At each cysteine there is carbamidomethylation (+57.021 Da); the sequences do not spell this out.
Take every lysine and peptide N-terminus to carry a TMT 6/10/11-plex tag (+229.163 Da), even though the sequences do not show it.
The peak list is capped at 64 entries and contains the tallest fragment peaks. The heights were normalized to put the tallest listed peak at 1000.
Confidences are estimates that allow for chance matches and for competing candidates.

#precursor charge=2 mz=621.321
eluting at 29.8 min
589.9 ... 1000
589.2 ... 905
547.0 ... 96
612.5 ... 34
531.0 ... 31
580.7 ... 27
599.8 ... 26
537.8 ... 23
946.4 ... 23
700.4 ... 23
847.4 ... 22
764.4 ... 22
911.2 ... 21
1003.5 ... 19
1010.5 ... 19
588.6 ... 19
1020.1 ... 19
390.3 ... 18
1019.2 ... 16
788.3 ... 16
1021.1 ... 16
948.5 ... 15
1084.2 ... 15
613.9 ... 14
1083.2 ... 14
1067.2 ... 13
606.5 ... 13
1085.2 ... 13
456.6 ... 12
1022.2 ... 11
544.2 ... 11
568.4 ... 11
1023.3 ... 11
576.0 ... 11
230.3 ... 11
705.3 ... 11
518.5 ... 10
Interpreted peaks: 764.4 b4, 911.2 b5 +F, 589.2 y5-NH3, 612.5 parent-H2O++
Top candidate: CM[Oxidation]VQFVGR
How sure: firm
Chemical formula: C50[13C]4H89N14[15N]O14S2
Share of listed intensity explained: 38%
Bonds covered: 2 of 7
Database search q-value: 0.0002
Source protein: Mitochondrial carrier homolog 1 (MTCH1, Q9NZJ7)
Measured neutral mass: 1240.627 Da

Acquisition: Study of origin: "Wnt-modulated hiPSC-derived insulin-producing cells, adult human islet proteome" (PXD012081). Sampled organism(s): Homo sapiens. Experimental condition: run type: fraction series; material: hiPSC-derived pancreatic endocrine cells and adult pancreatic islets (mixed in TMT pool); extract: basic pH reversed-phase peptide fraction. Proteolytic enzyme: trypsin. Setup: Orbitrap Fusion, CID. Fragment masses are of low resolution, good to about 0.5 m/z.